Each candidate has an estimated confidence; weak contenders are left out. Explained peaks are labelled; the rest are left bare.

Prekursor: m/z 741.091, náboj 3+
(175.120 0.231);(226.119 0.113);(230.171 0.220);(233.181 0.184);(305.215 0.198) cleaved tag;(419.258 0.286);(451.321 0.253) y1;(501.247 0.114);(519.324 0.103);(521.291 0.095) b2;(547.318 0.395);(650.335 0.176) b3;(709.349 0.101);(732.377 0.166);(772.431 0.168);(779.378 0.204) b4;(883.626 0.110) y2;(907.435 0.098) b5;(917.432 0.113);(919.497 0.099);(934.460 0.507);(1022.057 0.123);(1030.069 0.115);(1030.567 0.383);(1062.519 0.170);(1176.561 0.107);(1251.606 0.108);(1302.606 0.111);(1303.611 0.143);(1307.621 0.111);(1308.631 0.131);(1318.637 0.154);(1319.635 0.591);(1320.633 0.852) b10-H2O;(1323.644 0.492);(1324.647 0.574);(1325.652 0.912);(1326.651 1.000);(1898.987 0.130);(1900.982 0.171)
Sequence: [+304.2071]-SEEEQSSASVK[+304.2071]K[+304.2071] [0.99]
Mods: a TMTpro tag on the N-terminus, a TMTpro tag on K11 and a TMTpro tag on K12
Molecular formula: C76[13C]21H164N18[15N]6O33
Explained intensity: 19%
Bond coverage: 6 of 11
Protein: Heterogeneous nuclear ribonucleoproteins C1/C2 (Hnrnpc, Q9Z204)
Order not shown by the fragments: S1-E2, S6-V10
Further peaks fit a co-eluting peptide: [+304.2071]-NQPQFQQMR, charge 2, m/z 740.89; its peaks: 175.120 = y1, 547.318 = b2, 709.349 = y5, 772.431 = b4, 919.497 = b5, 934.460 = y7, 1062.519 = y8

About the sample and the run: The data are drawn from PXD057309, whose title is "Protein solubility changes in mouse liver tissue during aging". The sample comes from Mus musculus. Sample details: run type: fraction series; material: liver; fraction: 31. Cleavage enzyme: trypsin. Instrument used: Orbitrap Exploris 480. Fragmentation used: HCD.